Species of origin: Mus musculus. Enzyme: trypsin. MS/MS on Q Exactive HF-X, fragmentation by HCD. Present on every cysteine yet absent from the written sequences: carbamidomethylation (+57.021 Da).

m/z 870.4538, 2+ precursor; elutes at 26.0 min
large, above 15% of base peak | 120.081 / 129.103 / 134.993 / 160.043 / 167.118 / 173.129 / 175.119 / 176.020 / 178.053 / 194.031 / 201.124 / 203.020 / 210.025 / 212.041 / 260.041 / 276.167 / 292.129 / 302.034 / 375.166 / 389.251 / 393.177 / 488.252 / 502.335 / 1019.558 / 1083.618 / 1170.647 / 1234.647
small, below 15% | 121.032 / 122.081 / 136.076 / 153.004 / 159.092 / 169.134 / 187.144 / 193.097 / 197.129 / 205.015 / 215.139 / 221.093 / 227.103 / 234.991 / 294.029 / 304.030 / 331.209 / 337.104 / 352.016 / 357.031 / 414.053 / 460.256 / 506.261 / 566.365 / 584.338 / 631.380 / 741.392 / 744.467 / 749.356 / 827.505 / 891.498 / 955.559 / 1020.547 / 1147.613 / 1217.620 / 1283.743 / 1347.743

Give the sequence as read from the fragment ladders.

With m/z 870.4538 and charge 2+, the precursor has a neutral mass of 1738.893 Da.

The y ions, taken from the C-terminus, build up from water plus a proton (19.018):
y1 175.119: +156.101 = R
y2 276.167: +101.048 = T
y3 389.251: +113.084 = L/I
y4 502.335: +113.084 = L/I
y5 631.380: +129.045 = E
y6 744.467: +113.087 = L/I
y7 891.498: +147.031 = M(+15.99)
y8 1019.558: +128.060 = Q
y9 1147.613: +128.055 = Q
y10 1234.647: +87.034 = S
y11 1347.743: +113.096 = L/I
From the last y ion to the whole peptide (MH+): 392.16 = an unread stretch

b fragments, read from the N-terminus, starting with one proton (1.007):
b? 292.129: +291.122 = perhaps Q + Y (order unknown)
b? 393.177: +101.048 = T
b? 506.261: +113.084 = L/I

Putting the steps together: (291.122 Da)TLSQQM[Oxidation]LELLTR. This is not a full sequence. L stands for leucine or isoleucine, which have the same mass.

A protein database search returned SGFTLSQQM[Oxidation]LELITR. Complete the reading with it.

SGF accounts for the 291.122 gap (calc. 291.122).
Its calculated mass is 1738.892 Da, and the precursor gives 1738.893.

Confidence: 0.99
What each peak is:
- imm F, 120.081
- y1, 175.119
- y2, 276.167
- b3, 292.129
- b4-H2O, 375.166
- y3, 389.251
- b4, 393.177
- b5-H2O, 488.252
- y4, 502.335
- b5, 506.261
- y5, 631.380
- y6, 744.467
- y7, 891.498
- y8-CH4SO, 955.559
- y8, 1019.558
- y9-CH4SO, 1083.618
- y9, 1147.613
- y10-CH4SO, 1170.647
- y10-NH3, 1217.620
- y10, 1234.647
- y11, 1347.743